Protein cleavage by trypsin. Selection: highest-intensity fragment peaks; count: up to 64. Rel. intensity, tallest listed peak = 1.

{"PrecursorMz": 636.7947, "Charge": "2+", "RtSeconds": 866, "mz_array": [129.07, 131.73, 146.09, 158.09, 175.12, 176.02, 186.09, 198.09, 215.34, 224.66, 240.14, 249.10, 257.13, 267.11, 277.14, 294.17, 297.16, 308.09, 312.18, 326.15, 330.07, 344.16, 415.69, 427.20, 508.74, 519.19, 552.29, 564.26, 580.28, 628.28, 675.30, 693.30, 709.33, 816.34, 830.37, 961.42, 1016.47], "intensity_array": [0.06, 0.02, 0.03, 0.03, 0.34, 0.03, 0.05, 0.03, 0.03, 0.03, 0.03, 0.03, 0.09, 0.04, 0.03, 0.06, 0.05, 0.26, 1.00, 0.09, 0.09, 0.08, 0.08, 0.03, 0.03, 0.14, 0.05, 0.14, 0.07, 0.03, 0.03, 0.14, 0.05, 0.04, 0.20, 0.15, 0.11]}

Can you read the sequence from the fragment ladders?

At charge 2+, a precursor m/z of 636.7947 gives a neutral mass of 1271.575 Da.

y ions: C-terminus first, starting mass water plus a proton (19.018):
y1 175.12: +156.10 = R
y2 312.18: +137.06 = H
y3 427.20: +115.02 = D
y4 564.26: +137.06 = H
y5 693.30: +129.04 = E
y6 830.37: +137.07 = H
y8 1016.47: +186.10 = a gap that could be S + V
Taking the last y ion from MH+ leaves 256.11 = a mass that would fit Q + Q

b ions: N-terminus first, starting mass one proton (1.007):
b(n) 129.07: +128.06 = a gap that could be Q, or A + G
b(n) 257.13: +128.06 = Q
b(n) 344.16: +87.03 = S
b(n) 580.28: +236.12 = a gap that could be H + V
b(n) 709.33: +129.05 = E
b(n) 961.42: +252.09 = a gap that could be D + H
What remains between the final b ion and the whole peptide (MH+, less water)? 293.15 = a gap that could be H + R

Given the precursor mass, the b ion at 344.16 and the y ion at 830.37 break bonds that are 99.06 apart: V

Combined: <gap 128.06>QSVHEHDHR. These steps give only the mass of each gap.

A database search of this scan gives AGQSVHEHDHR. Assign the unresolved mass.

128.06 = AG (calculated 128.059)
Calculated mass 1271.576 Da; observed 1271.575 Da.

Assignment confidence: 99%
Fragment matches: 129.07 = b2, 158.09 = y1-NH3, 175.12 = y1, 186.09 = int(GQ), 249.10 = int(HE-H2O), 257.13 = b3, 267.11 = int(HE), 294.17 = y2-H2O, 312.18 = y2, 326.15 = b4-H2O, 344.16 = b4, 415.69 = y6 2+, 427.20 = y3, 508.74 = y8 2+, 519.19 = int(HEHD), 552.29 = a6, 564.26 = y4, 580.28 = b6, 628.28 = parent-NH3 2+, 675.30 = y5-H2O, 693.30 = y5, 709.33 = b7, 830.37 = y6, 961.42 = b9, 1016.47 = y8